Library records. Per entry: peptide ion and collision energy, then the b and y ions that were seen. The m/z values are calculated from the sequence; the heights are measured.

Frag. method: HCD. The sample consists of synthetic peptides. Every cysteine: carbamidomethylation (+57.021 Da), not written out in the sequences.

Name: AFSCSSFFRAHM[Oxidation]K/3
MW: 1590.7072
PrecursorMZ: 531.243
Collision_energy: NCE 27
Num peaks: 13
147.1128 29 y1
219.1128 140 b2
294.1482 24 y2
306.1448 24 b3
502.2442 16 y4
520.2607 31 y8^2
563.7767 96 y9^2
643.7921 149 y10^2
658.3453 46 y5
687.3081 999 y11^2
760.8423 61 y12^2
805.4138 9 y6
1126.5463 7 y9

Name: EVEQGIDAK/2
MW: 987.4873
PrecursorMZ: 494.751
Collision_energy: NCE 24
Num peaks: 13
147.1128 167 y1
218.1499 267 y2
229.1183 270 b2
316.1741 98 y6^2
333.1768 624 y3
380.6954 132 y7^2
430.2296 54 y8^2
446.2609 89 y4
503.2824 999 y5
543.2409 56 b5
631.3409 395 y6
760.3835 757 y7
771.3519 44 b7

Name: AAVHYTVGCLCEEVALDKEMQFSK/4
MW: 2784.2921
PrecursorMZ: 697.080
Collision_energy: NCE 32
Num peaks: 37
143.0815 62 b2
147.1128 274 y1
234.1448 279 y2
242.1499 61 b3
322.1635 44 b6^2
371.6978 32 b7^2
379.2088 212 b4
381.2133 241 y3
400.2085 69 b8^2
449.2286 62 y7^2
480.2238 74 b9^2
506.7420 42 y8^2
509.2718 146 y4
563.2841 112 y9^2
571.9323 107 y14^3
598.8026 243 y10^2
640.3123 192 y5
643.3198 470 b6
648.3369 285 y11^2
662.9705 73 y16^3
712.8582 252 y12^2
742.3882 327 b7
769.3549 228 y6
777.3795 582 y13^2
799.4097 472 b8
857.3948 999 y14^2
897.4499 221 y7
913.9368 390 y15^2
959.4404 566 b9
993.9521 83 y16^2
1012.4768 318 y8
1022.4628 124 y17^2
1072.5244 164 b10
1125.5609 276 y9
1196.5980 366 y10
1295.6664 105 y11
1424.7090 57 y12

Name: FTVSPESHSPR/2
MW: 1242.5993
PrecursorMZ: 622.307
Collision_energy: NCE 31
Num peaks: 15
175.1190 69 y1
249.1234 277 b2
272.1717 101 y2
359.2037 135 y3
405.1987 513 y7^2
435.2238 79 b4
448.7147 462 y8^2
496.2627 77 y4
498.2489 198 y9^2
548.7727 138 y10^2
583.2947 176 y5
712.3373 75 y6
809.3900 999 y7
896.4221 758 y8
995.4905 470 y9

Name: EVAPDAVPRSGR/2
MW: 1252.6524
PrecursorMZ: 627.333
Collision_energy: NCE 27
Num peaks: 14
175.1190 241 y1
229.1183 134 b2
300.1554 56 b3
319.1725 35 y3
371.7196 999 y7^2
477.7594 610 y9^2
512.2351 38 b5
513.2780 440 y10^2
562.8122 415 y11^2
572.3263 173 y5
583.2722 49 b6
682.3406 48 b7
742.4318 95 y7
954.5115 191 y9